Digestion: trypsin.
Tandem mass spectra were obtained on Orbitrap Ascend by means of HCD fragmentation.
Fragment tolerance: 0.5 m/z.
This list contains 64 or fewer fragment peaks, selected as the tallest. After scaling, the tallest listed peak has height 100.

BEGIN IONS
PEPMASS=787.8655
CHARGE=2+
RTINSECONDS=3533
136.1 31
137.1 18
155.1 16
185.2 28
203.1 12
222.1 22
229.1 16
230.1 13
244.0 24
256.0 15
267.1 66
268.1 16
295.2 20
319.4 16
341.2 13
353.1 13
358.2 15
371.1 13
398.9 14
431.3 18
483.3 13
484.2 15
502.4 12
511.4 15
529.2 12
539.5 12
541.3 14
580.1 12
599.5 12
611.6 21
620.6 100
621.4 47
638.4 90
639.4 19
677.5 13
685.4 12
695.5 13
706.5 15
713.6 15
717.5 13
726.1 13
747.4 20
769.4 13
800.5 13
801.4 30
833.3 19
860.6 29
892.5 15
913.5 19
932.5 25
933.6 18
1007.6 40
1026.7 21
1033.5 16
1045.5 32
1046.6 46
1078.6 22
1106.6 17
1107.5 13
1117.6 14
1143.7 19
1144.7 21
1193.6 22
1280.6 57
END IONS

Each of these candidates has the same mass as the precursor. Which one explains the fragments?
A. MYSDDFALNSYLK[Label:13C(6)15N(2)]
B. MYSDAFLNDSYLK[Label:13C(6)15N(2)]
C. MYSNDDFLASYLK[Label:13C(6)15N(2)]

B.

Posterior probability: 0.99
Labelled peaks: 155.1 [y1+ +K[Label:13C(6)15N(2)]]; 431.3 [y3+ +YL]; 747.4 [y6+ +NDS]; 860.6 [y7+ +L]; 1007.6 [y8+ +F]; 1078.6 [y9+ +A]; 1193.6 [y10+ +D]; 1280.6 [y11+ +S]; 295.2 [b2+ +MY]; 267.1 [a2+]; 136.1 [imm Y]